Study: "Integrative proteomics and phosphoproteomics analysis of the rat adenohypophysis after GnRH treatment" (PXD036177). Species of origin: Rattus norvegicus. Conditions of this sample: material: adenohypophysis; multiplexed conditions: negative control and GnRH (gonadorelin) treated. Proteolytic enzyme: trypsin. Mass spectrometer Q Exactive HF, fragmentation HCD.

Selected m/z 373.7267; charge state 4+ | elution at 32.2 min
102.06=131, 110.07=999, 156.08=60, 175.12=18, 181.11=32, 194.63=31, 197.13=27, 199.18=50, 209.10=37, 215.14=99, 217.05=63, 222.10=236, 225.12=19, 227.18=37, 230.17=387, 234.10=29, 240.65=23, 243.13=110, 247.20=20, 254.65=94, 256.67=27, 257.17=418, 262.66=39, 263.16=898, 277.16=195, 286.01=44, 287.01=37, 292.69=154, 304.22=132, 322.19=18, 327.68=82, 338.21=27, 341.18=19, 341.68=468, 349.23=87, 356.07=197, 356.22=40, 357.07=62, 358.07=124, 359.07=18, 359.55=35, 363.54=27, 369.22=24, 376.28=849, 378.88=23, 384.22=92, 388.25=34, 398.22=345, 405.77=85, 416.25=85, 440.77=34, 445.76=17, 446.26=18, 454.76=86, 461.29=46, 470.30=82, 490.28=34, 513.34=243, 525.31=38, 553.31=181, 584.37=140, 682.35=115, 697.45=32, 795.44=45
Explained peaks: 376.28 (y1 +K(tmt)) | 513.34 (y2 +H) | 257.17 (y2(2+)) | 584.37 (y3 +A) | 292.69 (y3(2+)) | 697.45 (y4 +L) | 349.23 (y4(2+)) | 405.77 (y5(2+) +L) | 470.30 (y6(2+) +E) | 359.55 (y7(3+) +H) | 416.25 (b1 +(tmt)-W) | 553.31 (b2 +H) | 277.16 (b2(2+)) | 682.35 (b3 +E) | 341.68 (b3(2+)) | 795.44 (b4 +L) | 398.22 (b4(2+)) | 454.76 (b5(2+) +L) | 490.28 (b6(2+) +A) | 461.29 (y6-H2O(2+)) | 445.76 (b5-H2O(2+)) | 388.25 (a1) | 525.31 (a2) | 369.22 (precursor-H2O(4+)) | 181.11 (int AH-CO) | 199.18 (int LL-CO) | 209.10 (int AH) | 215.14 (int EL-CO) | 225.12 (int EL-H2O) | 227.18 (int LL) | 243.13 (int EL) | 322.19 (int LAH) | 338.21 (int ELL-H2O) | 356.22 (int ELL) | 102.06 (E immonium) | 110.07 (H immonium) | 230.17 (tag ion)
Peptide: (tmt)-WHELLAHK(tmt) [99%]
PTMs: a TMT 6/10/11-plex tag on the N-terminus and a TMT 6/10/11-plex tag on K8 | Theoretical neutral mass: 1490.8764 Da | Intensity explained: 70% | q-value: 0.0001 | Source protein: Acid ceramidase (Asah1, Q6P7S1) | Residues: 61-68 | Protein's organism: Rattus norvegicus | Stretches of unproven order: none